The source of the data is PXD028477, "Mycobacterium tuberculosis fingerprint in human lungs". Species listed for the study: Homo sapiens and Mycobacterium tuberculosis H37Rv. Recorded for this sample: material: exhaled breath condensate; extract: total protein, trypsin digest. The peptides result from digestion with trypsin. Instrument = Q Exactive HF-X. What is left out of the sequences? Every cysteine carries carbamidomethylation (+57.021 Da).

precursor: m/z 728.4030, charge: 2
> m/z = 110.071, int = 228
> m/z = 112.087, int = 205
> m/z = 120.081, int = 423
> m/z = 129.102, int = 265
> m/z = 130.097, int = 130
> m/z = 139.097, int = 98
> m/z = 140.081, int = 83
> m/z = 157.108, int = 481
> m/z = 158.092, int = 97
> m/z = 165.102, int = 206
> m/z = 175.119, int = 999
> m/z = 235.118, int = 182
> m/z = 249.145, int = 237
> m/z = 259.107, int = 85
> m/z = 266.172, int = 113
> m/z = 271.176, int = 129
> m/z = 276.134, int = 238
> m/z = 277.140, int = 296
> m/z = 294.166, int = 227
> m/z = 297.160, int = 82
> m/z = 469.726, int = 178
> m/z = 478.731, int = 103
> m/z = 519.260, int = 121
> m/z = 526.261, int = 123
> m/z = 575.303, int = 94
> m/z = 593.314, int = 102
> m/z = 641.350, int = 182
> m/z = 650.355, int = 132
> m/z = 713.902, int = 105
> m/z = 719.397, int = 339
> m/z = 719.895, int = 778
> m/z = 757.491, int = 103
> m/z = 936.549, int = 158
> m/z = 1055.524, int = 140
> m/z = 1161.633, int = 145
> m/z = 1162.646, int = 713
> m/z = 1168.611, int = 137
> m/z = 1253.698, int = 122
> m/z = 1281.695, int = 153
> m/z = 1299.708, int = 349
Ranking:
1) RHP(ox)EYAVSVLLR (tentative)
Observed mass: 1454.791 Da
Marked peaks: {"y1": 175.119, "parent-NH3²⁺": 719.895, "y10": 1162.646, "y1-H2O": 157.108, "y11": 1299.708, "parent-H2O²⁺": 719.397, "b2-NH3": 277.140, "imm H": 110.071, "b2": 294.166, "imm R-NH3": 112.087, "b11²⁺": 641.350, "b8-H2O²⁺": 469.726, "b11": 1281.695, "b9": 1055.524, "b10": 1168.611, "y11²⁺": 650.355, "y2-NH3": 271.176, "a11": 1253.698, "b9-H2O²⁺": 519.260, "a2": 266.172, "b8²⁺": 478.731, "y7": 757.491, "y1-NH3": 158.092}